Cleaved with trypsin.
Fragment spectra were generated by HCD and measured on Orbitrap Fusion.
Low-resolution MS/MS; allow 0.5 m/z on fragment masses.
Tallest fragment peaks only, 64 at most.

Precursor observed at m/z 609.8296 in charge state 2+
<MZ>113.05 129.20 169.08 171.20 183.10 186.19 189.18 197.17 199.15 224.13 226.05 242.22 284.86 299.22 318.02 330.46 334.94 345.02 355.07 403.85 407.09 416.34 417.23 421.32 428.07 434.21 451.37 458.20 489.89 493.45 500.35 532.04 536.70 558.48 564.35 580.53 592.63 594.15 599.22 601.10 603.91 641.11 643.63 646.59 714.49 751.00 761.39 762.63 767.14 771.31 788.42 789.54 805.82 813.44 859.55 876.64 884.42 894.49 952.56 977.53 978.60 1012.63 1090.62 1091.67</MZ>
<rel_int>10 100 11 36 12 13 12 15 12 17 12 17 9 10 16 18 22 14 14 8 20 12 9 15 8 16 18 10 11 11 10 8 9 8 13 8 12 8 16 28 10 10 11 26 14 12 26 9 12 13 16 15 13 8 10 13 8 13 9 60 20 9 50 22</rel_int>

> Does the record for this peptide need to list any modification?
Yes, it has carbamidomethylation on C9.

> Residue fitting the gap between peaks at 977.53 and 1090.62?
Peak-to-peak difference 113.09; matches leucine or isoleucine (L/I), residue mass 113.08.

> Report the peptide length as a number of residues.
Residue count: 10.

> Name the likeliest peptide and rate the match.
#1 KLTDDLVVC(+57.02)R, confident, 99%

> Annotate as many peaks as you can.
b2-H2O: 224.13
b2: 242.22
y3: 434.21
b4: 458.20
precursor-H2O++: 601.10
y6: 761.39
y8: 977.53
y8 13C: 978.60
y9: 1090.62
y9 13C: 1091.67

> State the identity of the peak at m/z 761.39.
The peak at m/z 761.39 is assigned to y6, which represents the last 6 residues (DLVVCR), charge 1+.

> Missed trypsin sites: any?
Missed after K1; count 1.

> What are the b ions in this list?
b2 and b4.

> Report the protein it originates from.
DNA-directed RNA polymerase subunit beta (rpoB, A9W8N8), residues 636 to 645.